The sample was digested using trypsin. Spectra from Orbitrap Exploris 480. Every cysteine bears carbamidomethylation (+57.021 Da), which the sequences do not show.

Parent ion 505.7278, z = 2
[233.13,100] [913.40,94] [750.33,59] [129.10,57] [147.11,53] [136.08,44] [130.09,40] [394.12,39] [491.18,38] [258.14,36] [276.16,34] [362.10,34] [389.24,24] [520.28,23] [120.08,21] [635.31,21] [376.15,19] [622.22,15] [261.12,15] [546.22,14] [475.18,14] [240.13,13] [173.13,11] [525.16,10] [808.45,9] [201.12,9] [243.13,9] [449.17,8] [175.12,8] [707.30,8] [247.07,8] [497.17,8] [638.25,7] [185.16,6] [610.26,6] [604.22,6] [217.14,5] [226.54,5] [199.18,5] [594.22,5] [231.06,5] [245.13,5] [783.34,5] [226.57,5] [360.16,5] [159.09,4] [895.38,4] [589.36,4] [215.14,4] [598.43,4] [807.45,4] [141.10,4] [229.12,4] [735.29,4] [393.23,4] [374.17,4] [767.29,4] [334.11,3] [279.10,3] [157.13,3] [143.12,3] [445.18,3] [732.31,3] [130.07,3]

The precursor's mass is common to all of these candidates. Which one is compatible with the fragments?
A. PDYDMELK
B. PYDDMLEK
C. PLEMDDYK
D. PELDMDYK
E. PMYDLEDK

B - PYDDMLEK. Count the b and y ions that match: 8 for A, 12 for B, 2 for C, 2 for D and 2 for E.

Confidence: firm
Ion assignments: y1-H2O+ = 129.10, y1-NH3+ = 130.09, Imm-Y = 136.08, y1+ = 147.11, internal LE-CO = 215.14, internal ML-CO = 217.14, internal DD = 231.06, a2+ = 233.13, internal LE = 243.13, internal ML = 245.13, internal DM = 247.07, y2-H2O+ = 258.14, b2+ = 261.12, y2+ = 276.16, internal YD = 279.10, internal DML = 360.16, internal DDM = 362.10, internal MLE = 374.17, b3+ = 376.15, y3+ = 389.24, internal YDD = 394.12, internal DDML = 475.18, b4+ = 491.18, y4+ = 520.28, internal YDDM = 525.16, a5+ = 594.22, b5+ = 622.22, y5+ = 635.31, a6+ = 707.30, b6+ = 735.29, y6+ = 750.33, y7-H2O+ = 895.38, y7+ = 913.40